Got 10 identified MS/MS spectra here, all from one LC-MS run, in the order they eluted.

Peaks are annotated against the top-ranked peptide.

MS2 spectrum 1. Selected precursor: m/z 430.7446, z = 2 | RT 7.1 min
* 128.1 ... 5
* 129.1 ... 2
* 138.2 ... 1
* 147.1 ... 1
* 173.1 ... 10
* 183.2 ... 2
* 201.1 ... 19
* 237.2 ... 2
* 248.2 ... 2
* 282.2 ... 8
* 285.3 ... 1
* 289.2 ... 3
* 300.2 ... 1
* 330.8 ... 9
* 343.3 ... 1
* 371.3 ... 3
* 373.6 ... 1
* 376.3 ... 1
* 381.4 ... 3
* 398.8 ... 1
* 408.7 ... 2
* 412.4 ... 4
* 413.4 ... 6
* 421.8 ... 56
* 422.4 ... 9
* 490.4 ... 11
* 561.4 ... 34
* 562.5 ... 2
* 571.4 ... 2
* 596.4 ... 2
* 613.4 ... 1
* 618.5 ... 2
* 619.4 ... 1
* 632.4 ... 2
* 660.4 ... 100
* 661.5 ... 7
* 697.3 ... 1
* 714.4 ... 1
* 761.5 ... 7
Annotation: 248.2 -> y(2); 376.3 -> y(3); 490.4 -> y(4); 561.4 -> y(5); 660.4 -> y(6); 330.8 -> y(6)(2+); 761.5 -> y(7); 381.4 -> y(7)(2+); 201.1 -> b(2); 371.3 -> b(4); 613.4 -> b(6); 714.4 -> b(7); 183.2 -> b(2)-H2O; 282.2 -> b(3)-H2O; 173.1 -> a(2); 421.8 -> precursor-H2O(2+); 562.5 -> y(5) iso1; 661.5 -> y(6) iso1
Proposed peptide: VTVANQTK
Est. probability: 0.99

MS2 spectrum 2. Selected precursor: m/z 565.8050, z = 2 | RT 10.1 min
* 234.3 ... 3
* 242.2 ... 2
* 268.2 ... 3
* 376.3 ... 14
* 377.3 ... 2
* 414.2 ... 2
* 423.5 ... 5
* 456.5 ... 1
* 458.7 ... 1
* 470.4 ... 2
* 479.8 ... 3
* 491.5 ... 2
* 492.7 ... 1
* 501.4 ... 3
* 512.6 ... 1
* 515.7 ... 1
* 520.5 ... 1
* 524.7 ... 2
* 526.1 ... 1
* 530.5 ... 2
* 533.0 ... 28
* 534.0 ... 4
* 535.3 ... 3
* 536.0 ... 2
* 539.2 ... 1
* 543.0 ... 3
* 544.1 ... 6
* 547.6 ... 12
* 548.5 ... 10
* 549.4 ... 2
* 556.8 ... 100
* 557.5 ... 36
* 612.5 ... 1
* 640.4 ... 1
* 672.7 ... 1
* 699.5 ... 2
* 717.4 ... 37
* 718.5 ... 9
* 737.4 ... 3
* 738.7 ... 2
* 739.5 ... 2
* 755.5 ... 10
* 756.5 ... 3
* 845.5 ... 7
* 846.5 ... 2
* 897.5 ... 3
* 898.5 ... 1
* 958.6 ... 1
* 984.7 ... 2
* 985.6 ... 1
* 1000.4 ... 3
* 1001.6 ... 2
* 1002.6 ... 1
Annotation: 234.3 -> y(2); 376.3 -> y(4); 717.4 -> y(7); 845.5 -> y(8); 423.5 -> y(8)(2+); 479.8 -> y(9)(2+); 530.5 -> y(10)(2+); 755.5 -> b(7); 897.5 -> b(9); 268.2 -> b(3)-H2O; 737.4 -> b(7)-H2O; 556.8 -> precursor-H2O(2+); 377.3 -> y(4) iso1; 718.5 -> y(7) iso1; 756.5 -> b(7) iso1; 846.5 -> y(8) iso1; 898.5 -> b(9) iso1
Proposed peptide: ATIKPEDAASK
Est. probability: 0.99

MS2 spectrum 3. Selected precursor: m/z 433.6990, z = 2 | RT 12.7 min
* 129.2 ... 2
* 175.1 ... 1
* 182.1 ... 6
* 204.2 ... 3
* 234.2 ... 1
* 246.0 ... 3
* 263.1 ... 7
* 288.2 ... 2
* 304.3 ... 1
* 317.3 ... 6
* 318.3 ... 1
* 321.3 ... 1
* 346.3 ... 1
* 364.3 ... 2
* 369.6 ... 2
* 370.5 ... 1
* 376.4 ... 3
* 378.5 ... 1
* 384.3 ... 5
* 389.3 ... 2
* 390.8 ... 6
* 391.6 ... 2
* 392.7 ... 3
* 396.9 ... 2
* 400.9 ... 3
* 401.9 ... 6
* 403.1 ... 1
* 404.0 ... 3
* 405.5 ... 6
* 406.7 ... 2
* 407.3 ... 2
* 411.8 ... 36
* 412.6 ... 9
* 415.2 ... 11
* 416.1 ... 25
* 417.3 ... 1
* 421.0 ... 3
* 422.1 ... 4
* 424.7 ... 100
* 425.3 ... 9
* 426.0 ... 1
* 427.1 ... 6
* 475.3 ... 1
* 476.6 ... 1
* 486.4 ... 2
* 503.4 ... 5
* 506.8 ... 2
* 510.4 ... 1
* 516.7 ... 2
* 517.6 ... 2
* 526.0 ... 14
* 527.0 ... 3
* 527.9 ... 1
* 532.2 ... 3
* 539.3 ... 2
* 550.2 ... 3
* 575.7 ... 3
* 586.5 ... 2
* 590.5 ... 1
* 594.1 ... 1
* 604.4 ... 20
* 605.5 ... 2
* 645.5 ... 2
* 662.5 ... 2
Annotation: 204.2 -> y(2); 317.3 -> y(3); 503.4 -> y(5); 604.4 -> y(6); 376.4 -> y(7)(2+); 263.1 -> b(2); 364.3 -> b(3); 415.2 -> y(4)-NH3; 532.2 -> b(5)-H2O; 424.7 -> precursor-H2O(2+); 605.5 -> y(6) iso1
Proposed peptide: DM(ox)TADIGK
Est. probability: 0.99

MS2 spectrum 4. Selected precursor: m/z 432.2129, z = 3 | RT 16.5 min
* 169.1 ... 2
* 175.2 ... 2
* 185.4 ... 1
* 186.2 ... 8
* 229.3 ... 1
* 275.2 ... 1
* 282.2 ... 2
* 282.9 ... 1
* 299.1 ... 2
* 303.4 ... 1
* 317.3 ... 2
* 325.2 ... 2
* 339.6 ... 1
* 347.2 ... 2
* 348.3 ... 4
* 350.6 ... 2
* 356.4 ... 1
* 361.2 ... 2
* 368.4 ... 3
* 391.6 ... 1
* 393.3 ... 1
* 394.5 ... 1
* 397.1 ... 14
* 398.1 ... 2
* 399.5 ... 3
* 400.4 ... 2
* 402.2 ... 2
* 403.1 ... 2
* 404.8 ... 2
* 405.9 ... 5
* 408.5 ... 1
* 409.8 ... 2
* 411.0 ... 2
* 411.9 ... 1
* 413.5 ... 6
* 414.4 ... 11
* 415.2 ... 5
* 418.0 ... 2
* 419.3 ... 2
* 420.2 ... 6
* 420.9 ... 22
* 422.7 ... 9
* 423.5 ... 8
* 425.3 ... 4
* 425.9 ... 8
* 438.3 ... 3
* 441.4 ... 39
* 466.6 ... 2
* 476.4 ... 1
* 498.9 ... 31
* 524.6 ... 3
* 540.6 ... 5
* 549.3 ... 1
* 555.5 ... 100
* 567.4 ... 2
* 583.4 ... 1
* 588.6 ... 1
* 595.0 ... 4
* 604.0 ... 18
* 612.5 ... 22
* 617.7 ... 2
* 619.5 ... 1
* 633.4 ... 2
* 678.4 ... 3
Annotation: 438.3 -> y(3); 567.4 -> y(4); 348.3 -> y(5)(2+); 405.9 -> y(6)(2+); 441.4 -> y(7)(2+); 498.9 -> y(8)(2+); 555.5 -> y(9)(2+); 612.5 -> y(10)(2+); 186.2 -> b(2); 299.1 -> b(3); 414.4 -> b(4)
Proposed peptide: ANLDADKEYQK
Est. probability: 0.99

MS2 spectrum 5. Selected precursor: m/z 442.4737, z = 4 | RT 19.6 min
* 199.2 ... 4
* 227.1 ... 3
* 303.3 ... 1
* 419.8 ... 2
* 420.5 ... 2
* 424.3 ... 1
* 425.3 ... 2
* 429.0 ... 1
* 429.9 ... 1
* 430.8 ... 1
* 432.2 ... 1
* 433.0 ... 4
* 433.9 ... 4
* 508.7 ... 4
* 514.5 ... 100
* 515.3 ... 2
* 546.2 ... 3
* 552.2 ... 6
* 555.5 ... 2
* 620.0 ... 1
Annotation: 508.7 -> y(8)(2+); 514.5 -> y(13)(3+); 552.2 -> y(14)(3+); 227.1 -> b(2); 199.2 -> a(2)
Proposed peptide: LISEGNHNKDNIEQR
Est. probability: 0.90

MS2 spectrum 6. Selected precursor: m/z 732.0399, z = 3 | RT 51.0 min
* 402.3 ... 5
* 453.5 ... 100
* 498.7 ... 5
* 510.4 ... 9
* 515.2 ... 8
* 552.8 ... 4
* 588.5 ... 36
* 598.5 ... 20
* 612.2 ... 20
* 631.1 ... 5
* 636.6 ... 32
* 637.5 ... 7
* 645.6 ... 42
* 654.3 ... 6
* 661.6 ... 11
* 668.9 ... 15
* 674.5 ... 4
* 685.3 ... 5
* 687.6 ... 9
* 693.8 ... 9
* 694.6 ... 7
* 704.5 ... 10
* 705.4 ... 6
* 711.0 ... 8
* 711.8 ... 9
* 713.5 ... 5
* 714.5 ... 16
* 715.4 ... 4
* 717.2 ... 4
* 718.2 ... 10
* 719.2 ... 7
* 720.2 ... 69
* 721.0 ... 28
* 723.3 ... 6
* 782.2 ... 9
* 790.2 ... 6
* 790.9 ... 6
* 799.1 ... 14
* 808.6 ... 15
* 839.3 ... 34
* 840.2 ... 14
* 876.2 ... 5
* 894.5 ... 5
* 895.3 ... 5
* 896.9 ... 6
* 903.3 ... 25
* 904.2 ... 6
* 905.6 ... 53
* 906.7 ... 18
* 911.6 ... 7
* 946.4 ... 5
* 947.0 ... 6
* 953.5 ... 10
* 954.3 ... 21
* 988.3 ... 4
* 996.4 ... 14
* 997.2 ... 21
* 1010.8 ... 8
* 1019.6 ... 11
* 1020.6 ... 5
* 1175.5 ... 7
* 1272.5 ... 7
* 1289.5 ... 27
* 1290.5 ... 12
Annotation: 402.3 -> y(3); 598.5 -> y(5); 808.6 -> y(7); 905.6 -> y(8); 453.5 -> y(8)(2+); 1019.6 -> y(9); 510.4 -> y(9)(2+); 515.2 -> b(4); 552.8 -> b(9)(2+); 1175.5 -> b(10); 588.5 -> b(10)(2+); 1289.5 -> b(11); 645.6 -> b(11)(2+); 693.8 -> b(12)(2+); 799.1 -> b(14)(2+); 1010.8 -> b(18)(2+); 636.6 -> b(11)-H2O(2+); 906.7 -> y(8) iso1; 1020.6 -> y(9) iso1; 1290.5 -> b(11) iso1
Proposed peptide: HDYVTLM(ox)NNANPPLPVVQR
Est. probability: 0.99

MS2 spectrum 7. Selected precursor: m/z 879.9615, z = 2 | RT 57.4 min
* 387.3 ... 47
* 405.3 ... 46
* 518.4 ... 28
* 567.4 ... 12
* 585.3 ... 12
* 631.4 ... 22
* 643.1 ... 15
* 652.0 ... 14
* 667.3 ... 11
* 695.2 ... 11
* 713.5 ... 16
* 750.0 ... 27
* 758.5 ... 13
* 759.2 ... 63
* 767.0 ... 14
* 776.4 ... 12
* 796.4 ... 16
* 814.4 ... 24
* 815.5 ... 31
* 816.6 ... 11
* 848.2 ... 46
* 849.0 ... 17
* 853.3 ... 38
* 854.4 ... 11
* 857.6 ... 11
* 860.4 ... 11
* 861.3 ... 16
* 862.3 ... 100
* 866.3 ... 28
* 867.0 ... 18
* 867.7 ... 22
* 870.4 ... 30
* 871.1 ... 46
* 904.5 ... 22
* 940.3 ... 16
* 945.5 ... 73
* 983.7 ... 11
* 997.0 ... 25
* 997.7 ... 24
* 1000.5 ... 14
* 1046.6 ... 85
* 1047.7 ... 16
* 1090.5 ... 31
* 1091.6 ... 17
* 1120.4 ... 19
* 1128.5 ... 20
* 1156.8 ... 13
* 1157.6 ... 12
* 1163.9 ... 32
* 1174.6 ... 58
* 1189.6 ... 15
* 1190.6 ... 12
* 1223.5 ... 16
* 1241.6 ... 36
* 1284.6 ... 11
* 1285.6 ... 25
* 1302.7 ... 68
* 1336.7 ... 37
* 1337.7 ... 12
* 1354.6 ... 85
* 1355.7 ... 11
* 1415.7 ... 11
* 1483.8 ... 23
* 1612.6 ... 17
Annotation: 405.3 -> y(3); 518.4 -> y(4); 631.4 -> y(5); 945.5 -> y(8); 1046.6 -> y(9); 1174.6 -> y(10); 1302.7 -> y(11); 652.0 -> y(11)(2+); 1415.7 -> y(12); 585.3 -> b(5); 713.5 -> b(6); 814.4 -> b(7); 1000.5 -> b(9); 1128.5 -> b(10); 1241.6 -> b(11); 1354.6 -> b(12); 1483.8 -> b(13); 1284.6 -> y(11)-H2O; 1285.6 -> y(11)-NH3; 567.4 -> b(5)-H2O; 695.2 -> b(6)-H2O; 796.4 -> b(7)-H2O; 1336.7 -> b(12)-H2O; 759.2 -> y(13)(2+) or y(6); 871.1 -> precursor-H2O(2+); 1047.7 -> y(9) iso1; 1355.7 -> b(12) iso1
Proposed peptide: IETIQQTGEQLIEEK
Est. probability: 0.99

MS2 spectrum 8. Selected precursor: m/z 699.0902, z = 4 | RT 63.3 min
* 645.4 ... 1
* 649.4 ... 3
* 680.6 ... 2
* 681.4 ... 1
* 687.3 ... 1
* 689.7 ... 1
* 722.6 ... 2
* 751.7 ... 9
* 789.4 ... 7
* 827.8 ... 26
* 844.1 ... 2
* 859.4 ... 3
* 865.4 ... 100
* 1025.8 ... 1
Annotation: 789.4 -> y(20)(3+); 827.8 -> y(21)(3+); 865.4 -> y(22)(3+); 751.7 -> y(19)(3+) or y(12)-NH3(2+)
Proposed peptide: SLLDLSDSTLDDKKM(ox)EELVTSM(ox)YK
Est. probability: 0.90

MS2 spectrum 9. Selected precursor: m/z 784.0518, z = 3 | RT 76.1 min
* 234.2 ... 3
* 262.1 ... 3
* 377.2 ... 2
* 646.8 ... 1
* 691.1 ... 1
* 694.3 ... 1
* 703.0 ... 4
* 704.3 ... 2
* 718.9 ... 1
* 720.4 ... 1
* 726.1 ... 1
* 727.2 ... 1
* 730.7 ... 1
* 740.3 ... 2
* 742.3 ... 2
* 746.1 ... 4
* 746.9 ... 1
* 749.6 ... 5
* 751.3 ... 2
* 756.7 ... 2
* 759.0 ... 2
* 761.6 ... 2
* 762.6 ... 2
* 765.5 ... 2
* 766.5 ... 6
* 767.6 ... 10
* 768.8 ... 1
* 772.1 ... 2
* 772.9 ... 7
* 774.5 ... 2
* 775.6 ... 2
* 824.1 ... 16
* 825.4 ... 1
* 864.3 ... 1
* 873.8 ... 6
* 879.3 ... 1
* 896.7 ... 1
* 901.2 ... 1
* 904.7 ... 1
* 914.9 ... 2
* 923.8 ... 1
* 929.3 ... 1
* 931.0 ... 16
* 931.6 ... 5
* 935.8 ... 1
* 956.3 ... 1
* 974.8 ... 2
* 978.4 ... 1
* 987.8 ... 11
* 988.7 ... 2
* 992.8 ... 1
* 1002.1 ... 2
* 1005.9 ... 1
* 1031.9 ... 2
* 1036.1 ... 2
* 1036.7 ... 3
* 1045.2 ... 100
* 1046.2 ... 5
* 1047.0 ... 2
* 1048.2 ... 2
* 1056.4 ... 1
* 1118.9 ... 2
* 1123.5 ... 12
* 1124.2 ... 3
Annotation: 703.0 -> y(11)(2+); 767.6 -> y(12)(2+); 824.1 -> y(13)(2+); 873.8 -> y(14)(2+); 931.0 -> y(15)(2+); 987.8 -> y(16)(2+); 1045.2 -> y(17)(2+); 1118.9 -> y(18)(2+); 746.1 -> y(18)(3+); 262.1 -> b(2); 704.3 -> b(6); 234.2 -> a(2)
Proposed peptide: NFDLDVLEEAYTTEHWLVR
Est. probability: 0.90

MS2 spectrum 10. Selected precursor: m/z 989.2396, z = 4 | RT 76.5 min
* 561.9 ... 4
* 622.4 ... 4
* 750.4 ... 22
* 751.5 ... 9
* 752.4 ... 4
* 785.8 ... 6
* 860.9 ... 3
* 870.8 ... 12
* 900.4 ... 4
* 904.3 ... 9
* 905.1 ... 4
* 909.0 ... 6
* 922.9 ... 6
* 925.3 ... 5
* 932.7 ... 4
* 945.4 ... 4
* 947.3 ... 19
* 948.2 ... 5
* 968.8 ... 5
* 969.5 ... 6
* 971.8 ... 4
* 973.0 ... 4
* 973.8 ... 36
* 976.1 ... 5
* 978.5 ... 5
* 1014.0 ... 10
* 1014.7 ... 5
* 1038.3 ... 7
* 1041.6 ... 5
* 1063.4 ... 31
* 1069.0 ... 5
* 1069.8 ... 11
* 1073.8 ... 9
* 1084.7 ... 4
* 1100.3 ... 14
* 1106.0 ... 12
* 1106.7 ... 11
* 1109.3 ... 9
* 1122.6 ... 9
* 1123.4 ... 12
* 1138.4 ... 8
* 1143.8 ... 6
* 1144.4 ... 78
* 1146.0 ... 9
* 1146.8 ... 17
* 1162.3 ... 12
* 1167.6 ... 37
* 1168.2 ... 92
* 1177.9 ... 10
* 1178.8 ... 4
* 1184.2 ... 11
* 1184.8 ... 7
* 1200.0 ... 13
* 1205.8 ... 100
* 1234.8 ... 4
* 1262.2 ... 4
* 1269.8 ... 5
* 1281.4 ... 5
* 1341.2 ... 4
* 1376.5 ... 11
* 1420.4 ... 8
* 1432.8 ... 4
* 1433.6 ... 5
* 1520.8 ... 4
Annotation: 750.4 -> y(6); 1122.6 -> y(9); 561.9 -> y(9)(2+); 1038.3 -> y(18)(2+); 1073.8 -> y(19)(2+); 1109.3 -> y(20)(2+); 1177.9 -> y(21)(2+); 1269.8 -> y(23)(2+); 870.8 -> y(24)(3+); 1420.4 -> y(26)(2+); 947.3 -> y(26)(3+); 1014.0 -> y(28)(3+); 1106.0 -> y(30)(3+); 1167.6 -> y(32)(3+); 1146.0 -> b(23)(2+); 1144.4 -> b(33)(3+); 622.4 -> b(7)-NH3; 751.5 -> y(6) iso1
Proposed peptide: IGGILANEM(ox)TVDDAALHAAIIAINEAIDKEDPEETM(ox)K
Est. probability: 0.98

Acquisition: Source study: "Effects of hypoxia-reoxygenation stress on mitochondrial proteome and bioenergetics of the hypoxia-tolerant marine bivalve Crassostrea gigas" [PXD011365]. The sample was sourced from Magallana gigas. The study asks how hypoxia-reoxygenation stress changes mitochondrial function and the mitochondrial proteome and phosphoproteome of the hypoxia-tolerant Pacific oyster. Gill mitochondria from oysters exposed to normoxia (control), 24 h hypoxia, or hypoxia followed by 1 h reoxygenation were analysed. Total mitochondrial proteome (n=3 per condition) and phosphoprotein-enriched fractions (n=5 per condition) were measured. Experimental condition: material: gill mitochondria. Protease: trypsin. Fragmentation was carried out by CID. MS2 resolution: low (0.5 m/z tolerance).